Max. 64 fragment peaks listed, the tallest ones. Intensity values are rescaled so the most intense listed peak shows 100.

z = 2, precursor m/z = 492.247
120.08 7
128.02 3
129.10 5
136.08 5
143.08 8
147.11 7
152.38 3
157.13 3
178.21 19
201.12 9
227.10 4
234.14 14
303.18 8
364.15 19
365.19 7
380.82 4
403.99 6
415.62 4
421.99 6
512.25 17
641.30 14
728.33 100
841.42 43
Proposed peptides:
1. AAISEFMSK, probability 99%
Molecular formula: C43H70N10O14S
Calculated mass: 982.4794 Da
Organism: Trichoplusia ni
Order not shown by the fragments: none
Explained peaks: y1 at 147.11; y2 at 234.14; y3 at 365.19; y4 at 512.25; y5 at 641.30; y6 at 728.33; y7 at 841.42; b2 at 143.08; y1-H2O at 129.10; internal-IS at 201.12; internal-SEF at 364.15; immonium F at 120.08

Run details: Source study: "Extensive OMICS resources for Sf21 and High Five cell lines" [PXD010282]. Organisms in this study: Spodoptera frugiperda and Trichoplusia ni. Recorded for this sample: strain: High Five; material: cells; extract: tryptic peptides, high pH reversed-phase prefractionated; method: MaxQuant Andromeda peak list, HCD FTMS. Protease: trypsin. Processing: isotope clusters collapsed and converted to charge 1; other peaks left as measured.